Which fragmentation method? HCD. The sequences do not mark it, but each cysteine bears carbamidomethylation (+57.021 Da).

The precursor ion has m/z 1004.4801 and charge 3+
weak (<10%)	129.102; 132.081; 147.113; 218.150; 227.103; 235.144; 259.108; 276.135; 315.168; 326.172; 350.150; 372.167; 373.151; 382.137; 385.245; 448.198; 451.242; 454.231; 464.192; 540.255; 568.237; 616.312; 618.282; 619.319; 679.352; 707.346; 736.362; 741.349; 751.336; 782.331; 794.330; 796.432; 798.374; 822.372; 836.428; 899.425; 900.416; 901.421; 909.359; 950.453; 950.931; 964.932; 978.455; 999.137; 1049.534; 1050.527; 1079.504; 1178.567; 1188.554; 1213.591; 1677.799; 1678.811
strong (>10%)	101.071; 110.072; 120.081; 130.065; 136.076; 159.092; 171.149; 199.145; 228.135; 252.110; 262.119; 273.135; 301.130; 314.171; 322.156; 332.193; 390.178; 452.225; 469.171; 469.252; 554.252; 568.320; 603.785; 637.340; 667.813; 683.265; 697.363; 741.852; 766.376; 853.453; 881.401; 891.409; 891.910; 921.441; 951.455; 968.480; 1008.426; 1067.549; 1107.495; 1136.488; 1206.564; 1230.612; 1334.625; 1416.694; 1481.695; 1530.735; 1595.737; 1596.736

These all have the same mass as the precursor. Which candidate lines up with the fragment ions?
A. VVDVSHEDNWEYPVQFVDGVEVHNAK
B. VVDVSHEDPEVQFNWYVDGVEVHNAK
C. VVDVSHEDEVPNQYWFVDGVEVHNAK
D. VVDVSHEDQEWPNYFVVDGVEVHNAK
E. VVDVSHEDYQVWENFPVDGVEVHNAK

Selected: B, VVDVSHEDPEVQFNWYVDGVEVHNAK.

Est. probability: 0.99
Peaks accounted for:
mz,ion
968.480,y9
1067.549,y10
881.401,b8
1107.495,b10
1230.612,y11
1206.564,b11
159.092,immonium W
853.453,y8
469.252,y4
1334.625,b12
120.081,immonium F
697.363,y6
568.320,y5
1596.736,b14 M+1
332.193,y3
171.149,a2
1595.737,b14
1416.694,y12
891.910,b15++ M+1
136.076,immonium Y
314.171,b3
101.071,immonium Q
766.376,b7
891.409,b15++
110.072,immonium H
262.119,internal-FN
554.252,b10++
603.785,b11++
1530.735,y13
667.813,b12++
199.145,b2
228.135,internal-VQ
252.110,internal-HN
273.135,internal-NW-CO
390.178,internal-QFN
951.455,y9-NH3
301.130,internal-NW
322.156,internal-WY-CO
741.852,b13++ M+1
469.171,internal-SHED
1481.695,b13
452.225,y4-NH3
741.349,b13++
227.103,internal-PE
1678.811,y14 M+1
464.192,internal-NWY
448.198,internal-FNW
454.231,internal-PEVQ
950.453,a9
382.137,internal-HED
129.102,y1-H2O
1677.799,y14
326.172,internal-PEV
796.432,y7
276.135,internal-QF
350.150,internal-WY
1213.591,y11-NH3
1178.567,a11
1050.527,y10-NH3
147.113,y1
798.374,b14++
1049.534,y10-H2O
315.168,y3-NH3
836.428,y8-NH3
1188.554,b11-H2O
218.150,y2
619.319,b6-H2O
978.455,b9
1079.504,a10
451.242,y4-H2O
679.352,y6-H2O